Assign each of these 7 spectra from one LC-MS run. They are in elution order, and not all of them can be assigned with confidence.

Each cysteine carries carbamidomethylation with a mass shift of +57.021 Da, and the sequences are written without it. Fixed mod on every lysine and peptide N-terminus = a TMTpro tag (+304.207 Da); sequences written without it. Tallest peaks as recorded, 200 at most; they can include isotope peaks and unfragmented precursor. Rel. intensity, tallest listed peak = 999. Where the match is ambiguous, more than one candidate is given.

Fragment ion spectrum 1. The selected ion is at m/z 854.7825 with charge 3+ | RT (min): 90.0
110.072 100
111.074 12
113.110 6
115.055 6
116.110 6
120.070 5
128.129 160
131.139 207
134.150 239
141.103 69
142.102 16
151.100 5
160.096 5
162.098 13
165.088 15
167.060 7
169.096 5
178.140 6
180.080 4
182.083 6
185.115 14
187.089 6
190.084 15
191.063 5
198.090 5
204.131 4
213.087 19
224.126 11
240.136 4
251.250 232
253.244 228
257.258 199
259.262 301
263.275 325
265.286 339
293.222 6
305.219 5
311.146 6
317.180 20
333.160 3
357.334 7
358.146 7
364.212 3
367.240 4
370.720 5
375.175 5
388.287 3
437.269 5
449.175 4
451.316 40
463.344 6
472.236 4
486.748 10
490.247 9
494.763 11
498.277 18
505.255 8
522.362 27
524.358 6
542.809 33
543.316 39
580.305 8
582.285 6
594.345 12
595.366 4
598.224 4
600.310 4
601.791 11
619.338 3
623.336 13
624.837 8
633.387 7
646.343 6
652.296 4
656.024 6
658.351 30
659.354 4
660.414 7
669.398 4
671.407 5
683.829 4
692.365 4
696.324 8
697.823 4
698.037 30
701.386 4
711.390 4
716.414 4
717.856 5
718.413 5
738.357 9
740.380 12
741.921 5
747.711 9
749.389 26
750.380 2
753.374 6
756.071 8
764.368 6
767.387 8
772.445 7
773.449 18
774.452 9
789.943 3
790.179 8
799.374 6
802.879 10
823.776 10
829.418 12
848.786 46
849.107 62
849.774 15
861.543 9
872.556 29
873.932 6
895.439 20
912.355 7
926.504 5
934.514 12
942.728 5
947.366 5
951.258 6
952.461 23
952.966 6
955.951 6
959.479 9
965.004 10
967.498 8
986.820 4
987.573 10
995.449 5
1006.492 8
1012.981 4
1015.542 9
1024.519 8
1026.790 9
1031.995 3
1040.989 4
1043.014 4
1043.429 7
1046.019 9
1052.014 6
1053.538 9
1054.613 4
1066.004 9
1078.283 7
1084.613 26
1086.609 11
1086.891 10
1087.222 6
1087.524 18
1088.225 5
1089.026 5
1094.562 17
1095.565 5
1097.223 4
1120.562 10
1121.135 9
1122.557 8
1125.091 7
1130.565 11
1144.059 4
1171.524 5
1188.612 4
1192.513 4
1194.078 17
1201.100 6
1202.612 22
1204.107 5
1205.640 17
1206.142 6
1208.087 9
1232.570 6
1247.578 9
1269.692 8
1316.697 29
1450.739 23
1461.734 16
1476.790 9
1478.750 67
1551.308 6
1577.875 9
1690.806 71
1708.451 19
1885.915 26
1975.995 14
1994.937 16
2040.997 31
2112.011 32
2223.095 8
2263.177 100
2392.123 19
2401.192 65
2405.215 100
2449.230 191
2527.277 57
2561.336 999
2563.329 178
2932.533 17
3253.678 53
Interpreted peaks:
- 134.150: tag reporter
- 131.139: tag reporter
- 128.129: tag reporter
- 110.072: immonium H
- 1690.806: b12+
- 1478.750: b10+
- 849.107: precursor-NH3+++
- 848.786: precursor-H2O+++
- 451.316: y1+
- 543.316: y7++ 13C
- 542.809: y7++
- 2112.011: b16+
- 2040.997: b15+
- 658.351: b9++
- 522.362: y2+
- 1084.613: y7+
- 1885.915: b14-H2O+
- 952.461: b14++
- 1450.739: a10+
- 895.439: b13++
- 773.449: y4+
- 1461.734: b10-NH3+
- 111.074: immonium H 13C
- 987.573: y6+
- 774.452: y4+ 13C
- 1476.790: y10+
- 952.966: b14++ 13C
Best hit: IWGNHSSTQYPDVNHAK (likely, 75%)
Observed mass: 2561.326 Da

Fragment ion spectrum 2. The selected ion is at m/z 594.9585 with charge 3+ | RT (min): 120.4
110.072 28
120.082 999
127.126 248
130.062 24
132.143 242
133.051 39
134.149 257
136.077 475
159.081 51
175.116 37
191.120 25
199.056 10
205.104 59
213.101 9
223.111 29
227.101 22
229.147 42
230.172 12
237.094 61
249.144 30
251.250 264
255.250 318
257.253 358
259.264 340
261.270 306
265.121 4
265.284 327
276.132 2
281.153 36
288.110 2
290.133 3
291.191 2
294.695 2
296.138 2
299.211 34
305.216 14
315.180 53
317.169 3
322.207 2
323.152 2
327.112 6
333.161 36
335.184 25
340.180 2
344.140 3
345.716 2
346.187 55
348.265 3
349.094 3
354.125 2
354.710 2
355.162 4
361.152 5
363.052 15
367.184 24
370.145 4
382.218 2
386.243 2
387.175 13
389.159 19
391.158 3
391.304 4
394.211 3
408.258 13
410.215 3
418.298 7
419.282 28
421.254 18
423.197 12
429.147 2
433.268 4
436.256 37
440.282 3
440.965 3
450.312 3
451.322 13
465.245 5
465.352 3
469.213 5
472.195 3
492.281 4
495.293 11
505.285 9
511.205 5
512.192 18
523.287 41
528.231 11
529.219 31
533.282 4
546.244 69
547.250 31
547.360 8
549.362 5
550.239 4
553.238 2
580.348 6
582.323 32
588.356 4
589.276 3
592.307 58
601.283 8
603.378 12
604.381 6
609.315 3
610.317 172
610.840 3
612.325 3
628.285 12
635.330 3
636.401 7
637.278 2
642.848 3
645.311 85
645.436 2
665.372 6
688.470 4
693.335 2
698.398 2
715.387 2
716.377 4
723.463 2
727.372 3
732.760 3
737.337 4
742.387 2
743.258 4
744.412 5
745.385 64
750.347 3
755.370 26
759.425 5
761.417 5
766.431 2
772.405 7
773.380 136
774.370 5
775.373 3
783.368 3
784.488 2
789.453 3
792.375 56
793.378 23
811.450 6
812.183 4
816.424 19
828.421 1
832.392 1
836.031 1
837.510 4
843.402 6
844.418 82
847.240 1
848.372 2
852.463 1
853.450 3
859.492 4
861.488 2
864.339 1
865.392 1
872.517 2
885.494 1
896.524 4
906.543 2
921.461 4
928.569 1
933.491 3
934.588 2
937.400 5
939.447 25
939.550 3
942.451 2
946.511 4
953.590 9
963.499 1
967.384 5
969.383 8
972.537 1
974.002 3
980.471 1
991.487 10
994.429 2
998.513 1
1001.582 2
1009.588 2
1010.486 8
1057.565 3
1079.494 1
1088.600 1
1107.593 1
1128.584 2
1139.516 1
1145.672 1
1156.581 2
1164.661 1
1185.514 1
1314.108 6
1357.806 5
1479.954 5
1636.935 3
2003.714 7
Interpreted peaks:
- 120.082: immonium F
- 136.077: immonium Y
- 134.149: tag reporter
- 127.126: tag reporter
- 132.143: tag reporter
- 610.317: b3+
- 773.380: b4+
- 645.311: y5+
- 844.418: b5+
- 546.244: y4+
- 745.385: a4+
- 592.307: b3-H2O+
- 792.375: y6+
- 523.287: b2+
- 175.116: y1+
- 436.256: b1+
- 582.323: a3+
- 529.219: y4-NH3+
- 547.250: y4+ 13C
- 755.370: b4-H2O+
- 939.447: y7+
- 793.378: y6+ 13C
- 816.424: a5+
- 305.216: intact tag
- 408.258: a1+
- 628.285: y5-NH3+
- 495.293: a2+
- 528.231: y4-H2O+
- 991.487: b6+
- 1010.486: y8+
- 774.370: y6-H2O+
- 465.245: int(AFFV)
- 589.276: precursor-NH3+++
- 775.373: y6-H2O+ 13C
- 394.211: int(FFV)
Best hit: MSSYAFFVQT(-h2o)CR (probable, 85%)
Modifications: dehydration on T10 | Chemical formula: C74[13C]7H120N18[15N]2O21S2 | Observed mass: 1781.854 Da | Order not shown by the fragments: Q9-C11

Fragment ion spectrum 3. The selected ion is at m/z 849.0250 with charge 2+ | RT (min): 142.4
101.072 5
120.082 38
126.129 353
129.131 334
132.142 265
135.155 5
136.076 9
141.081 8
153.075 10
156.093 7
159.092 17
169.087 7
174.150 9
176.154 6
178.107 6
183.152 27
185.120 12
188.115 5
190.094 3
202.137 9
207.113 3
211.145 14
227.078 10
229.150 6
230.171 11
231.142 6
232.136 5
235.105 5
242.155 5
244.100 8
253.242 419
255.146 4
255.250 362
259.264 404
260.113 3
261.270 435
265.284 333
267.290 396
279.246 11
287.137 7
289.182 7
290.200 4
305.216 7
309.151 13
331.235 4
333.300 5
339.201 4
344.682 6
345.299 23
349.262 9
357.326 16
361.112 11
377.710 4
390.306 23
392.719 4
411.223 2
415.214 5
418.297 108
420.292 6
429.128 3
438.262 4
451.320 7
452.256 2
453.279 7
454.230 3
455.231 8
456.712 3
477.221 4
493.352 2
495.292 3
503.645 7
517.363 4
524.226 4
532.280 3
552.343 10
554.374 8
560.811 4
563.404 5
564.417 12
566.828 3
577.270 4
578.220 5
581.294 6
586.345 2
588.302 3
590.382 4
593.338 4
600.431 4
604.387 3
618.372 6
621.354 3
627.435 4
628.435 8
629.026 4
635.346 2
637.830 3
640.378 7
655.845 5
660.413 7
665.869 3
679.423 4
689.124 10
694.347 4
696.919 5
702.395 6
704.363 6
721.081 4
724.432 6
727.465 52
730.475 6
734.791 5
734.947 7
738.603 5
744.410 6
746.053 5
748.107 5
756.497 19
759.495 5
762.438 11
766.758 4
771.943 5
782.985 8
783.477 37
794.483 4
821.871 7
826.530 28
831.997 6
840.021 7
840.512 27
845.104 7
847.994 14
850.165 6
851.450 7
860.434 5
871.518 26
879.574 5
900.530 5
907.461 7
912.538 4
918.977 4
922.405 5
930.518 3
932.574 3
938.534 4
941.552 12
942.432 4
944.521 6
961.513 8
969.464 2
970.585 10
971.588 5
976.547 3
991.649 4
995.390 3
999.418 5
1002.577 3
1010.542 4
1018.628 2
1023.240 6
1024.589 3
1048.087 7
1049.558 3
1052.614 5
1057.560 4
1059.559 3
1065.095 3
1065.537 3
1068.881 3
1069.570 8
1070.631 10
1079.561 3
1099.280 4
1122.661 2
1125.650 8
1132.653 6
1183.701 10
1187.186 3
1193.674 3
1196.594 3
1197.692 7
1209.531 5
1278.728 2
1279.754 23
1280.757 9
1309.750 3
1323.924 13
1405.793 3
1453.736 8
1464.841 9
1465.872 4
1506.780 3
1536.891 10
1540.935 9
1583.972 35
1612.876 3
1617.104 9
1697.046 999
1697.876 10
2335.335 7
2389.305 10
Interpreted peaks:
- 1697.046: precursor+
- 126.129: tag reporter
- 129.131: tag reporter
- 132.142: tag reporter
- 418.297: b1+
- 727.465: y3+
- 783.477: b8++
- 826.530: y4+
- 840.512: precursor-NH3++
- 871.518: b5+
- 390.306: a1+
- 1279.754: y8+
- 756.497: b4+
- 941.552: y5+
- 970.585: b6+
- 1280.757: y8+ 13C
- 136.076: immonium Y
- 628.435: b3+
- 840.021: precursor-H2O++
- 305.216: intact tag
- 640.378: y8++
- 135.155: tag reporter
- 101.072: immonium Q
- 971.588: b6+ 13C
Best hit: LPLQDVYKI (probable, 85%)
Modifications: only the fixed ones | Chemical formula: C68[13C]14H135N13[15N]4O20 | Observed mass: 1696.035 Da | Order not shown by the fragments: P2-L3, Y7-K8

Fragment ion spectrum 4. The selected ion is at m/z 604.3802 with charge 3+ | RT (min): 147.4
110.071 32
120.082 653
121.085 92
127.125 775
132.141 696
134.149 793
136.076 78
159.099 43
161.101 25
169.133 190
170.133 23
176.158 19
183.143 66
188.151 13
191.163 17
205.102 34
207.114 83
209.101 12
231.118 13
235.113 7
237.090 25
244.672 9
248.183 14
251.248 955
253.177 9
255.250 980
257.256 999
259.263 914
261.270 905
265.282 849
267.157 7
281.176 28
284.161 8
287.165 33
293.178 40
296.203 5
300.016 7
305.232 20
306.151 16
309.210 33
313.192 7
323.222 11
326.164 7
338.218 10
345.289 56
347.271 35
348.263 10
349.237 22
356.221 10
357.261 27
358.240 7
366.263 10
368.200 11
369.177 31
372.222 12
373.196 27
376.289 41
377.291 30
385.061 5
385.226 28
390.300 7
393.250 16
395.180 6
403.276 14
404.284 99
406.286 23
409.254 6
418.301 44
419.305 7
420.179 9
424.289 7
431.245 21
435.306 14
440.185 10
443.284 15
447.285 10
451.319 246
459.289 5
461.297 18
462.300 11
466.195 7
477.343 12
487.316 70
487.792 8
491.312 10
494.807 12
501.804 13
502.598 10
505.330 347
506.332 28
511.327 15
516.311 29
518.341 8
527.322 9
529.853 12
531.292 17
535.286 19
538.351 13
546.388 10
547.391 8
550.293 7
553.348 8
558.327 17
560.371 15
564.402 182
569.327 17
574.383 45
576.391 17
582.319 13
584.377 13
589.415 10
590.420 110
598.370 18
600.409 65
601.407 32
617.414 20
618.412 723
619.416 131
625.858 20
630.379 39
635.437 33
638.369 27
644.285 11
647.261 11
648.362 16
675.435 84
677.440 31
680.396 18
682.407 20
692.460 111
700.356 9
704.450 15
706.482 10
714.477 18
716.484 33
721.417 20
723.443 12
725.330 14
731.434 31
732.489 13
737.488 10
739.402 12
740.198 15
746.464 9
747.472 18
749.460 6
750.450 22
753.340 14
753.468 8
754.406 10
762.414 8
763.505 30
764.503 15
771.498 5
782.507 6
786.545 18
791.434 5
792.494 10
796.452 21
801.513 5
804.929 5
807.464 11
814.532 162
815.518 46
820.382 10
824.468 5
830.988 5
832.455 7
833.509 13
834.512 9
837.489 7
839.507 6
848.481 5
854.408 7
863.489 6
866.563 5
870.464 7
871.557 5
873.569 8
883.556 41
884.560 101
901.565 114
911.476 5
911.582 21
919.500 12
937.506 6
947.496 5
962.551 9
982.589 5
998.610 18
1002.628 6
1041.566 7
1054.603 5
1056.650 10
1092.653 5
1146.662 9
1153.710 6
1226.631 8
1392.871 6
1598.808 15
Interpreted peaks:
- 134.149: tag reporter
- 127.125: tag reporter
- 618.412: b3+
- 132.141: tag reporter
- 120.082: immonium F
- 505.330: b2+
- 451.319: y1+
- 564.402: y2+
- 814.532: b5+
- 619.416: b3+ 13C
- 901.565: b6+
- 692.460: y3+
- 590.420: a3+
- 404.284: b1+
- 121.085: immonium F 13C
- 675.435: y3-NH3+
- 487.316: b2-H2O+
- 376.289: a1+
- 883.556: b6-H2O+
- 506.332: b2+ 13C
- 598.370: precursor-H2O+++
- 338.218: y3-NH3++
- 546.388: y2-H2O+
- 746.464: y4-NH3+
- 873.569: a6+
- 284.161: int(PVS)
Best hit: VTLPVSFAQLK (confident, 99%)
Modifications: only the fixed ones | Chemical formula: C73[13C]14H145N15[15N]4O21 | Observed mass: 1810.119 Da | Order not shown by the fragments: P4-V5, F7-A8

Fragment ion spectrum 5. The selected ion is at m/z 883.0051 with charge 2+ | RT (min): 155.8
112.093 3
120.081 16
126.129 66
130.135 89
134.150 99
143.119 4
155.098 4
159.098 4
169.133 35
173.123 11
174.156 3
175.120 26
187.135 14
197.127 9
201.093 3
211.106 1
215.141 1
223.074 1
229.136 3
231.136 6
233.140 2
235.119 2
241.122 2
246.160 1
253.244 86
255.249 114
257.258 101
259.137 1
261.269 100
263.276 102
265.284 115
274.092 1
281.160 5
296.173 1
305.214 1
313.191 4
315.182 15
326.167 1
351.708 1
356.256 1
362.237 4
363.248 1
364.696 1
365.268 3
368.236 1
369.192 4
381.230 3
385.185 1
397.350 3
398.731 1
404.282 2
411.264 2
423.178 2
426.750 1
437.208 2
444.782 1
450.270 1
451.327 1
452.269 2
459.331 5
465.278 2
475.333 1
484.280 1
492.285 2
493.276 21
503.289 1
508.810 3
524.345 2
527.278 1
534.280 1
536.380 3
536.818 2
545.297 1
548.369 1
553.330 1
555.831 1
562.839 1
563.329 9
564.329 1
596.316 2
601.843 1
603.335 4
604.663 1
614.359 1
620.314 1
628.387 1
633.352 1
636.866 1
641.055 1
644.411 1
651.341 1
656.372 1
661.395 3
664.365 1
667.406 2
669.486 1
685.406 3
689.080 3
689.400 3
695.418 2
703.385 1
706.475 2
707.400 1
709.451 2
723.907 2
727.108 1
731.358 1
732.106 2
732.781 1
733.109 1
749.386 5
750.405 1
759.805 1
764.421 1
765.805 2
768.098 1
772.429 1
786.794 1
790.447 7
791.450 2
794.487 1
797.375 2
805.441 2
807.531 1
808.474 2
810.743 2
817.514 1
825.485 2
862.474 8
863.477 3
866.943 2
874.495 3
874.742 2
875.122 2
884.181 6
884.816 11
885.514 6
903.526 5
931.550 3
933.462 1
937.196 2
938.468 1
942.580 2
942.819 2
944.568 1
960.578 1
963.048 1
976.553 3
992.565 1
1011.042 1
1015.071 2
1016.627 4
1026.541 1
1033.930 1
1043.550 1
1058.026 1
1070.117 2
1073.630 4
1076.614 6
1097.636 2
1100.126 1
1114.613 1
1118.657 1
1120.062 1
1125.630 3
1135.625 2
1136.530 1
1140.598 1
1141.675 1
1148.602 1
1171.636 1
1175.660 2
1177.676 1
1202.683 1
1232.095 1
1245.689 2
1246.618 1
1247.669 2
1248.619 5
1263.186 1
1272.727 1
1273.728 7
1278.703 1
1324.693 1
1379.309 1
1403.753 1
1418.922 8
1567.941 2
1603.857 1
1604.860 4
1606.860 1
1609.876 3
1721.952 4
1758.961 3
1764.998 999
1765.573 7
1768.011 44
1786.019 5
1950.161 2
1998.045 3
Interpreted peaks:
- 1764.998: precursor+
- 134.150: tag reporter
- 130.135: tag reporter
- 126.129: tag reporter
- 175.120: y1+
- 493.276: b2+
- 120.081: immonium F
- 563.329: y5+
- 862.474: y8+
- 1273.728: b10+
- 790.447: b5+
- 1076.614: y10+
- 885.514: b6-H2O+
- 749.386: y7+
- 903.526: b6+
- 1073.630: b8+
- 1016.627: b7+
- 362.237: b1+
- 689.400: b4+
- 863.477: y8+ 13C
- 874.495: precursor-NH3++
- 791.450: b5+ 13C
- 1175.660: y11+
- 492.285: y4+
- 465.278: a2+
- 636.866: y12++
- 1202.683: b9+
- 564.329: y5+ 13C
- 246.160: y2+
- 772.429: b5-H2O+
- 305.214: intact tag
- 1403.753: y13+
- 1272.727: y12+
Best hit: GMPVTLIGEAVFAR (possible, 60%)
Observed mass: 1763.996 Da

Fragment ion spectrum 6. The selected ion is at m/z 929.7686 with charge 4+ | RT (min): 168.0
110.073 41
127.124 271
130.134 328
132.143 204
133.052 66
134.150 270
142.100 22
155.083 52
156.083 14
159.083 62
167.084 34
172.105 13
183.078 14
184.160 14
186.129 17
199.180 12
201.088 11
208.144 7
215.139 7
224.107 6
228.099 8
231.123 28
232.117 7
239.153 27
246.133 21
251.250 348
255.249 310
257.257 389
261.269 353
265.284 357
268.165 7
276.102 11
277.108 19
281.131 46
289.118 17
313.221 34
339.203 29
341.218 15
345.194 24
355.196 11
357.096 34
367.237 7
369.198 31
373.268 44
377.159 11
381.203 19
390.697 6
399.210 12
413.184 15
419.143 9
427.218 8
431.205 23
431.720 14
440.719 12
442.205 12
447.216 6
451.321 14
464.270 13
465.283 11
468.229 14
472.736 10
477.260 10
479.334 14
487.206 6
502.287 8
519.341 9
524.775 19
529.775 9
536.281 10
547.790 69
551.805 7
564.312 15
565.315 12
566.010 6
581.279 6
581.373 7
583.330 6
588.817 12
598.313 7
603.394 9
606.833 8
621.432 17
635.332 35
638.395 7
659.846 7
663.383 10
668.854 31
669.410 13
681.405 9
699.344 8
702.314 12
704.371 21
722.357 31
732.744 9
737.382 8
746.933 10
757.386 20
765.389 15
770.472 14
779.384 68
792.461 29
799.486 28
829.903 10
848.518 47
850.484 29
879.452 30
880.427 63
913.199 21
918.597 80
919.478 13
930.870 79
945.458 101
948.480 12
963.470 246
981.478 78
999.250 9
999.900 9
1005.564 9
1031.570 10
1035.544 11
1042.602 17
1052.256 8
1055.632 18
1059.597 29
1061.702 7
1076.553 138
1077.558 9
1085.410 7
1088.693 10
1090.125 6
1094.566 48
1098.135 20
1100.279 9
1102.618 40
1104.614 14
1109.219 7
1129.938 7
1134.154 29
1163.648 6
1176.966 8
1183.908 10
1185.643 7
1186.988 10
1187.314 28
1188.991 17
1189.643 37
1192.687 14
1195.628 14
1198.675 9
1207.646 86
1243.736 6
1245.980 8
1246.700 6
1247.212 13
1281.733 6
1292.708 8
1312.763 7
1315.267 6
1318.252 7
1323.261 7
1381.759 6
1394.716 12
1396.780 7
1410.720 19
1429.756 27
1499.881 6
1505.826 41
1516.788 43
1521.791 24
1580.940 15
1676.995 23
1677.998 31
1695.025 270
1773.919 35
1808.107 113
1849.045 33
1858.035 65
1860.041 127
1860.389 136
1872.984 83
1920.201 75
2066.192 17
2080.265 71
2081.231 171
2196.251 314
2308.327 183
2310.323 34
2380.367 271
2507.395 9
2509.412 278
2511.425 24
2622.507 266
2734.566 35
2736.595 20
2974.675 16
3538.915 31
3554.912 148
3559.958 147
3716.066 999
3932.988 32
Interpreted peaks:
- 3716.066: precursor+
- 130.134: tag reporter
- 2196.251: y16+
- 2509.412: y19+
- 2380.367: y18+
- 127.124: tag reporter
- 134.150: tag reporter
- 1695.025: y12+
- 2622.507: y20+
- 963.470: b8-H2O+
- 132.143: tag reporter
- 2081.231: y15+
- 1076.553: b9-H2O+
- 1808.107: y13+
- 1207.646: b10+
- 981.478: b8+
- 779.384: b6+
- 880.427: b7+
- 1094.566: b9+
- 1189.643: b10-H2O+
- 635.332: b4+
- 722.357: b5+
- 1677.998: y12-NH3+
- 799.486: y11++
- 1580.940: y11-NH3+
- 1247.212: y19-NH3++ 13C
- 477.260: b2+
- 1077.558: b9-H2O+ 13C
- 1090.125: y16-NH3++
- 1246.700: y19-NH3++
Best hit: DGSASGTTLLEALDCILPPTRPTDKPLRL (probable, 90%)
Modifications: only the fixed ones | Chemical formula: C150[13C]14H277N39[15N]4O51S | Observed mass: 3715.045 Da | Order not shown by the fragments: D1-G2, S3-A4, A12-L13, C15-I16, P19-L29

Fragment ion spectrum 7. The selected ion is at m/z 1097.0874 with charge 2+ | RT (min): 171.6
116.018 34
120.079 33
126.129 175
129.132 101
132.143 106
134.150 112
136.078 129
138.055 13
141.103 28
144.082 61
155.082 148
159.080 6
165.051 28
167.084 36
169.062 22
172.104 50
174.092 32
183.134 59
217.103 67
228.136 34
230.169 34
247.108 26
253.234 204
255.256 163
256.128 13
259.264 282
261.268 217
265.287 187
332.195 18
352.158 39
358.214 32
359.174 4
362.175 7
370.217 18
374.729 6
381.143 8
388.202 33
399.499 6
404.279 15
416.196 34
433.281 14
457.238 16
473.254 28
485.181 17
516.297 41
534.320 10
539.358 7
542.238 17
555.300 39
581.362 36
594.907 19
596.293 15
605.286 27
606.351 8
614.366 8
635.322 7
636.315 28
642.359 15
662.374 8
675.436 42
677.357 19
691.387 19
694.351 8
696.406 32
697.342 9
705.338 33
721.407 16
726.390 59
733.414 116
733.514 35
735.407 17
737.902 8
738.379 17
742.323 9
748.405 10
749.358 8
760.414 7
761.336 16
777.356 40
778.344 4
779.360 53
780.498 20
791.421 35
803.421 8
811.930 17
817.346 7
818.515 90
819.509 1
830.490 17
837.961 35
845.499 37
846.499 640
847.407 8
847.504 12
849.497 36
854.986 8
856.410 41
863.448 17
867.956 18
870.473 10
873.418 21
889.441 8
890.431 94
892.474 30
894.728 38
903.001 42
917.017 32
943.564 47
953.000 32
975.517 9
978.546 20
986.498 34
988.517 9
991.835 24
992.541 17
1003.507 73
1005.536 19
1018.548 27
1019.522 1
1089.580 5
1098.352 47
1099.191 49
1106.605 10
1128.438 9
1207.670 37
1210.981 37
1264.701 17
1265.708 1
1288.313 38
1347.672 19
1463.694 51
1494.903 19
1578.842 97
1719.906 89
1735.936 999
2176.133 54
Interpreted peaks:
- 1735.936: b13+
- 846.499: b5+
- 126.129: tag reporter
- 136.078: immonium Y
- 733.414: b4+
- 134.150: tag reporter
- 132.143: tag reporter
- 129.132: tag reporter
- 943.564: b6+
- 1207.670: b8+
- 986.498: y8+
- 416.196: int(GPFN)
- 120.079: immonium F
- 1347.672: y11+
- 1264.701: b9+
- 433.281: b1+
- 256.128: int(TGP)
- 847.504: b5+ 13C
- 748.405: int(PFNLLY)
- 534.320: b2+
- 1106.605: b7+
- 662.374: b3+
- 362.175: int(PYT)
- 1089.580: b7-NH3+
- 359.174: int(PFN)
- 1265.708: b9+ 13C
Best hit: QTQAIPYTGPFNLLYY (probable, 95%)
Modifications: only the fixed ones | Chemical formula: C99[13C]7H154N20[15N]2O28 | Observed mass: 2192.160 Da | Order not shown by the fragments: P10-L13, L14-Y16

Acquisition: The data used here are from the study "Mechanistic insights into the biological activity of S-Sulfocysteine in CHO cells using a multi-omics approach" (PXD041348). Organism: Cricetulus griseus. The study examines how S-sulfocysteine, a cysteine derivative used in feeds, is taken up and metabolized by antibody-producing CHO-K1 GS cells during a fed-batch process. Cells fed cysteine or S-sulfocysteine were sampled over culture days for metabolomics and TMT-based proteomics. These runs are high-pH fractions of one TMT-multiplexed day-10 proteome sample. Sample details: run type: fraction series; strain: CHO-K1 GS; material: cells; extract: tryptic peptides, high pH reversed-phase fraction; fraction: fraction 4. Digestion: trypsin. The peptides were measured on timsTOF Pro.